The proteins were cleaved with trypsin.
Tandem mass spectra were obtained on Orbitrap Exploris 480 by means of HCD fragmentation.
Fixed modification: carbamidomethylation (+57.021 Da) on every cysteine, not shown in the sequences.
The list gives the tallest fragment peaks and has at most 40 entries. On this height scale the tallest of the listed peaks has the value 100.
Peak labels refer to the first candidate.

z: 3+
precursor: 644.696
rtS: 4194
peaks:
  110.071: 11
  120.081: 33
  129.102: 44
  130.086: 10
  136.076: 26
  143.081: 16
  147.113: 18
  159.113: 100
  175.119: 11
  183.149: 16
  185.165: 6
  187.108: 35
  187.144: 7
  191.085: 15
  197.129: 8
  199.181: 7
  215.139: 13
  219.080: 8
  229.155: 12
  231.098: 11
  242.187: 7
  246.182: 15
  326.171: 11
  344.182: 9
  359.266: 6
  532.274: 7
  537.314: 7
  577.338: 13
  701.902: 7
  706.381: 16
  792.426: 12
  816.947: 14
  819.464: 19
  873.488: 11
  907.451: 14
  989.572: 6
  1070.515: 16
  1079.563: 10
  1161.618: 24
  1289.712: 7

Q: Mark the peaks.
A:
y1-H2O: 129.102
y1-NH3: 130.086
y1: 147.113
a2: 159.113
b2: 187.108
internal IT-CO: 187.144
internal SM-CO: 191.085
internal IT-H2O: 197.129
internal IT: 215.139
internal SM: 219.080
y2-NH3: 229.155
internal TE: 231.098
internal LK: 242.187
y2: 246.182
internal ITE-H2O: 326.171
internal ITE: 344.182
y3: 359.266
y5: 577.338
y13++: 701.902
y6: 706.381
y15++: 816.947
y7: 819.464
y16++: 873.488
y9: 989.572
y11: 1161.618
y12: 1289.712

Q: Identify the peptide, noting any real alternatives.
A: SVITELKGDGILESMIVK
How sure: 0.99
Competing matches: -